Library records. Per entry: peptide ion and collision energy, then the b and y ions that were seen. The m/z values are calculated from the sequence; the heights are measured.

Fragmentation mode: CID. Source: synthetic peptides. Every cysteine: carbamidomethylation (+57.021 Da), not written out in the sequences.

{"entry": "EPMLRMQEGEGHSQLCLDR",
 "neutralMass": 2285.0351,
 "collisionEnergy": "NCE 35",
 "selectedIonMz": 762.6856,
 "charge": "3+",
 "peaks": [[227.103, 2, "b2"], [282.134, 2, "y4 2+"], [290.146, 6, "y2"], [314.168, 2, "b5 2+"], [358.143, 5, "b3"], [403.230, 9, "y3"], [446.221, 4, "y7 2+"], [471.227, 3, "b4"], [508.239, 4, "b8 2+"], [514.751, 26, "y8 2+"], [536.749, 2, "b9 2+"], [543.261, 62, "y9 2+"], [563.261, 28, "y4"], [601.271, 7, "b10 2+"], [607.783, 10, "y10 2+"], [627.328, 25, "b5"], [636.294, 45, "y11 2+"], [676.345, 49, "y5"], [698.311, 41, "b12 2+"], [741.827, 25, "b13 2+"], [758.369, 2, "b6"], [804.403, 44, "y6"], [830.364, 17, "y14 2+"], [862.398, 11, "b15 2+"], [886.427, 15, "b7"], [891.435, 100, "y7"], [908.415, 11, "y15 2+"], [942.414, 5, "b16 2+"], [964.957, 15, "y16 2+"], [998.956, 22, "b17 2+"], [1015.470, 17, "b8"], [1028.494, 6, "y8"], [1030.477, 11, "y17 2+"], [1056.469, 42, "b18 2+"], [1072.491, 7, "b9"], [1079.004, 8, "y18 2+"], [1085.516, 15, "y9"], [1201.534, 17, "b10"], [1214.558, 6, "y10"], [1258.555, 10, "b11"], [1271.580, 2, "y11"], [1395.614, 2, "b12"], [1400.622, 1, "y12"]]}

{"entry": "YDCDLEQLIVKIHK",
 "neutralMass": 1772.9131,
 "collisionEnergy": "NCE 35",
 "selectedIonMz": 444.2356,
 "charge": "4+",
 "peaks": [[133.090, 1, "y3 3+"], [147.113, 1, "y1"], [199.132, 1, "y3 2+"], [208.811, 1, "y5 3+"], [246.506, 1, "y6 3+"], [263.179, 1, "y4 2+"], [279.098, 2, "b2"], [284.172, 1, "y2"], [284.201, 1, "y7 3+"], [312.713, 3, "y5 2+"], [326.887, 4, "y8 3+"], [369.255, 7, "y6 2+"], [369.901, 9, "y9 3+"], [397.256, 2, "y3"], [407.596, 4, "y10 3+"], [439.128, 1, "b3"], [489.827, 75, "y8 2+"], [499.282, 4, "y12 3+"], [525.351, 2, "y4"], [543.276, 7, "b13 3+"], [554.155, 100, "b4"], [554.348, 100, "y9 2+"], [610.890, 3, "y10 2+"], [624.419, 2, "y5"], [667.239, 21, "b5"], [668.403, 8, "y11 2+"], [689.340, 1, "b11 2+"], [737.503, 1, "y6"], [748.419, 1, "y12 2+"], [796.282, 2, "b6"], [805.932, 1, "y13 2+"], [814.411, 1, "b13 2+"], [850.587, 1, "y7"], [924.340, 1, "b7"], [1037.424, 1, "b8"], [1150.509, 1, "b9"]]}

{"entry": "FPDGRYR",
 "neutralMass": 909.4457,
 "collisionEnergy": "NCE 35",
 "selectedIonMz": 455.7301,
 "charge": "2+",
 "peaks": [[175.119, 9, "y1"], [245.128, 5, "b2"], [276.156, 100, "y4 2+"], [287.143, 1, "b5 2+"], [333.670, 37, "y5 2+"], [338.182, 6, "y2"], [360.155, 10, "b3"], [368.674, 2, "b6 2+"], [382.196, 34, "y6 2+"], [417.177, 2, "b4"], [494.283, 1, "y3"], [551.305, 13, "y4"], [573.278, 3, "b5"], [666.332, 5, "y5"], [736.341, 5, "b6"], [763.385, 3, "y6"]]}

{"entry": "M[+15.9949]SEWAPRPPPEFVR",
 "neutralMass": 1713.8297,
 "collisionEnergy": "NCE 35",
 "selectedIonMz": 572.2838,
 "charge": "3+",
 "peaks": [[175.119, 1, "y1"], [211.132, 1, "y3 2+"], [235.075, 11, "b2"], [274.187, 1, "y2"], [324.179, 1, "y5 2+"], [364.117, 13, "b3"], [372.706, 2, "y6 2+"], [421.232, 10, "y7 2+"], [421.256, 10, "y3"], [437.697, 2, "b7 2+"], [486.224, 2, "b8 2+"], [499.283, 3, "y8 2+"], [534.750, 1, "b9 2+"], [547.809, 54, "y9 2+"], [550.197, 7, "b4"], [550.298, 7, "y4"], [583.277, 57, "b10 2+"], [583.327, 57, "y10 2+"], [621.234, 5, "b5"], [647.351, 2, "y5"], [647.798, 2, "b11 2+"], [676.367, 100, "y11 2+"], [718.286, 1, "b6"], [721.332, 1, "b12 2+"], [740.888, 46, "y12 2+"], [744.404, 2, "y6"], [770.866, 5, "b13 2+"], [784.404, 20, "y13 2+"], [841.457, 6, "y7"], [874.388, 2, "b7"], [971.440, 1, "b8"], [997.558, 1, "y8"], [1094.611, 1, "y9"], [1165.648, 1, "y10"]]}

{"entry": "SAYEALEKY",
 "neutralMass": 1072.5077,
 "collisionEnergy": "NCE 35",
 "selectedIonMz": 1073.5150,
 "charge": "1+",
 "peaks": [[310.176, 4, "y2"], [322.140, 3, "b3"], [439.219, 11, "y3"], [451.182, 9, "b4"], [522.219, 38, "b5"], [552.303, 23, "y4"], [623.340, 37, "y5"], [635.304, 64, "b6"], [752.383, 14, "y6"], [764.346, 100, "b7"], [892.441, 15, "b8"], [915.446, 19, "y7"], [986.483, 2, "y8"]]}

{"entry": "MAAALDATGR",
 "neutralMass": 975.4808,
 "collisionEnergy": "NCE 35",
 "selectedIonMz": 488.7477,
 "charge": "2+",
 "peaks": [[175.119, 14, "y1"], [203.085, 25, "b2"], [232.140, 11, "y2"], [260.130, 1, "y5 2+"], [274.122, 39, "b3"], [316.672, 3, "y6 2+"], [333.188, 16, "y3"], [345.159, 32, "b4"], [352.190, 1, "y7 2+"], [387.709, 11, "y8 2+"], [404.225, 25, "y4"], [423.227, 4, "y9 2+"], [458.243, 52, "b5"], [519.252, 100, "y5"], [573.270, 15, "b6"], [632.336, 85, "y6"], [644.307, 8, "b7"], [703.373, 49, "y7"], [745.355, 9, "b8"], [774.410, 90, "y8"], [802.376, 1, "b9"], [845.448, 16, "y9"]]}

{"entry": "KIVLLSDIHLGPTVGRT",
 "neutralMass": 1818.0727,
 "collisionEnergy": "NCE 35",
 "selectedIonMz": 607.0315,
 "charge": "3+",
 "peaks": [[171.131, 1, "b3 2+"], [242.186, 2, "b2"], [267.156, 1, "y5 2+"], [276.167, 1, "y2"], [284.215, 1, "b5 2+"], [315.682, 4, "y6 2+"], [333.188, 4, "y3"], [341.255, 3, "b3"], [344.193, 1, "y7 2+"], [385.245, 1, "b7 2+"], [400.735, 2, "y8 2+"], [432.257, 2, "y4"], [454.339, 5, "b4"], [469.264, 14, "y9 2+"], [510.316, 26, "b9 2+"], [525.806, 57, "y10 2+"], [533.304, 5, "y5"], [566.858, 18, "b10 2+"], [567.423, 37, "b5"], [583.320, 6, "y11 2+"], [595.369, 22, "b11 2+"], [626.836, 18, "y12 2+"], [630.357, 23, "y6"], [654.455, 2, "b6"], [683.378, 29, "y13 2+"], [687.378, 61, "y7"], [694.419, 2, "b13 2+"], [739.920, 40, "y14 2+"], [769.482, 45, "b7"], [772.464, 4, "b15 2+"], [789.454, 100, "y15 2+"], [800.462, 37, "y8"], [845.996, 74, "y16 2+"], [850.515, 10, "b16 2+"], [882.566, 11, "b8"], [937.521, 6, "y9"], [1019.625, 3, "b9"], [1050.605, 3, "y10"], [1132.709, 1, "b10"], [1165.632, 1, "y11"], [1189.730, 1, "b11"], [1252.664, 1, "y12"], [1365.749, 1, "y13"]]}

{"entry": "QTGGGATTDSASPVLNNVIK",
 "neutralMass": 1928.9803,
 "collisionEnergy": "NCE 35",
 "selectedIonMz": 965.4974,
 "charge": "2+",
 "peaks": [[344.156, 1, "b4"], [359.265, 1, "y3"], [401.178, 1, "b5"], [472.215, 3, "b6"], [473.308, 5, "y4"], [527.816, 1, "y10 2+"], [571.332, 1, "y11 2+"], [573.263, 2, "b7"], [587.351, 21, "y5"], [674.310, 1, "b8"], [700.435, 30, "y6"], [729.894, 1, "y14 2+"], [765.412, 1, "y15 2+"], [789.337, 10, "b9"], [793.923, 1, "y16 2+"], [799.504, 2, "y7"], [822.434, 1, "y17 2+"], [850.944, 15, "y18 2+"], [876.369, 4, "b10"], [896.556, 100, "y8"], [901.468, 5, "y19 2+"], [983.588, 65, "y9"], [1034.438, 11, "b12"], [1054.625, 21, "y10"], [1141.658, 42, "y11"], [1230.560, 6, "b14"], [1256.684, 32, "y12"], [1343.644, 6, "b15"], [1357.732, 32, "y13"], [1457.687, 3, "b16"], [1458.780, 27, "y14"], [1529.817, 3, "y15"], [1571.730, 1, "b17"], [1586.838, 3, "y16"], [1643.860, 2, "y17"], [1670.798, 3, "b18"], [1700.881, 4, "y18"], [1783.882, 4, "b19"]]}

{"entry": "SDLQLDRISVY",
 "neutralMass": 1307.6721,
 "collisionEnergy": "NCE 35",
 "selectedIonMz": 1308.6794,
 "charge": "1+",
 "peaks": [[368.182, 1, "y3"], [444.209, 1, "b4"], [481.266, 1, "y4"], [557.293, 1, "b5"], [637.367, 25, "y5"], [672.320, 1, "b6"], [752.394, 1, "y6"], [828.421, 5, "b7"], [865.478, 1, "y7"], [941.505, 1, "b8"], [993.536, 2, "y8"], [1028.537, 3, "b9"], [1106.620, 100, "y9"], [1127.605, 10, "b10"], [1221.647, 1, "y10"]]}